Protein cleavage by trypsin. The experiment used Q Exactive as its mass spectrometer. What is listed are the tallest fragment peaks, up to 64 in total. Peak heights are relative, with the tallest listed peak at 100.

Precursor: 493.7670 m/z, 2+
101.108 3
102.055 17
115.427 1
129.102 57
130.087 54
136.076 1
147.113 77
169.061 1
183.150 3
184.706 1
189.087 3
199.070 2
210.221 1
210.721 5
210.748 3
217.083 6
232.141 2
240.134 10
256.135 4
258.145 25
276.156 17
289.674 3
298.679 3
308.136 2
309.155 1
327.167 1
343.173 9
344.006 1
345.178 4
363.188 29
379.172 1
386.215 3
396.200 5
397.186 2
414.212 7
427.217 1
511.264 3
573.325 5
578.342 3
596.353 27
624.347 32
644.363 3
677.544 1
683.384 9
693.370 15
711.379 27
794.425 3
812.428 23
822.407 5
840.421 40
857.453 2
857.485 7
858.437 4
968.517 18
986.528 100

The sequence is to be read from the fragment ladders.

The precursor ion (m/z 493.7670, charge 2+) has a neutral mass of 985.519 Da.

Take water plus a proton (19.018) as the start and read the y series from the C-terminus:
y1 147.113: +128.095 = K
y2 276.156: +129.043 = E
y3 363.188: +87.032 = S
y5 573.325: +210.137 = a gap that may be L/I + P (this step gives no order)
y6 644.363: +71.038 = A
y8 857.485: +213.122 = a gap that may be G + R, or N + V (this step gives no order)
The last y ion falls 129.04 short of MH+, which corresponds to E

In the b series, reading runs from the N-terminus and begins at a proton (1.007):
b? 343.173: +342.166 = a gap that may be R + W (this step gives no order)
b? 414.212: +71.039 = A
b? 511.264: +97.052 = P
b? 624.347: +113.083 = L/I
b? 711.379: +87.032 = S
b? 840.421: +129.042 = E
The whole peptide (MH+ - H2O) lies 128.10 above the last b ion, matching K

Putting the steps together: E[213.122]APLSEK. This is not a full sequence. Leu and Ile weigh the same, so both are written L.

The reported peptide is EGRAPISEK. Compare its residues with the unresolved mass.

The gap of 213.122 is GR, calculated 213.123.
Peptide mass: 985.519 Da (calculated).

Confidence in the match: high, 99%
Marked peaks: {"y1": 147.113, "y2": 276.156, "y3": 363.188, "y5": 573.325, "y6": 644.363, "y8": 857.485, "b3": 343.173, "b4": 414.212, "b5": 511.264, "b5 2+": 256.135, "b6": 624.347, "b7": 711.379, "b8": 840.421, "y1-H2O": 129.102, "y1-NH3": 130.087, "y2-H2O": 258.145, "y3-H2O": 345.178, "b2-H2O": 169.061, "b4-H2O": 396.200, "b4-NH3": 397.186, "b7-H2O": 693.370, "b8-H2O": 822.407, "a1": 102.055, "a4": 386.215, "a6": 596.353, "a7": 683.384, "a8": 812.428, "prec": 986.528, "int SE-CO": 189.087, "int SE-H2O": 199.070, "int SE": 217.083, "int PISE": 427.217, "immonium K": 101.108}